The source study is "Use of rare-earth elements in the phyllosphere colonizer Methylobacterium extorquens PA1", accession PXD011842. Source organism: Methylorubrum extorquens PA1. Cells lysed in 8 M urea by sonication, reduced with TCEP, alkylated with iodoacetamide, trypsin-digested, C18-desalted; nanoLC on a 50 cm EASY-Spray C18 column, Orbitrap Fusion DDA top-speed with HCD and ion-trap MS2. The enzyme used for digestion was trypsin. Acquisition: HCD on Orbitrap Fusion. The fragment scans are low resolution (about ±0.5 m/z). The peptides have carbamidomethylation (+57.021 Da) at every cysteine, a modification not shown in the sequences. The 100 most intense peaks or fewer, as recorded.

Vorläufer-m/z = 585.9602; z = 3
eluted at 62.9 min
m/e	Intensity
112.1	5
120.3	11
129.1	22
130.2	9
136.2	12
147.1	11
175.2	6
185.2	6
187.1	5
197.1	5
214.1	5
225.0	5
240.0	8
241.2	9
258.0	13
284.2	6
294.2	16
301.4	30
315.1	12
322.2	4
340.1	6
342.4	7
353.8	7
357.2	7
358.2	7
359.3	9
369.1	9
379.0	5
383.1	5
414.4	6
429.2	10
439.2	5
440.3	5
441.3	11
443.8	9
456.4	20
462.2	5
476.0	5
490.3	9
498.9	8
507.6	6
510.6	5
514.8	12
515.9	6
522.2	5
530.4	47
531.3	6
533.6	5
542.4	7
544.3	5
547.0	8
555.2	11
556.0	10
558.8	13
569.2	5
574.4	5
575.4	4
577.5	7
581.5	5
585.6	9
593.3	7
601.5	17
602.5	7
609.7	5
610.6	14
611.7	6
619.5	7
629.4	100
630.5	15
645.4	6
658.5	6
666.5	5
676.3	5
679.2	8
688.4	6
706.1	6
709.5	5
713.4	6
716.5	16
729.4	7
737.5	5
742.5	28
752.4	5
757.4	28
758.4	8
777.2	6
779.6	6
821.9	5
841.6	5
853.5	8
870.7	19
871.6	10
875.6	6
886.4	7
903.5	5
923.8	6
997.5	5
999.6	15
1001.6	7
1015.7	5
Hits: {"SRGDGGVQEQLSTFFK": "confident, 99%"}
Mods: none | Elemental formula: C76H118N22O26 | Monoisotopic mass: 1754.8588 Da | Mass error: +0.0 ppm | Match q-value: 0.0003
Fragment annotation: 120.3: Imm-F | 129.1: y1-18 | 147.1: y1 | 294.2: y2 | 301.4: b3 | 441.3: y3 | 443.8: b9^2+ | 498.9: b10-18^2+ | 530.4: b6 | 531.3: b6 isotope | 542.4: y4 | 601.5: a7 | 629.4: y5 or b7 | 742.5: y6 | 757.4: b8 | 758.4: b8 isotope | 870.7: y7 | 871.6: y7 isotope | 886.4: b9 | 999.6: y8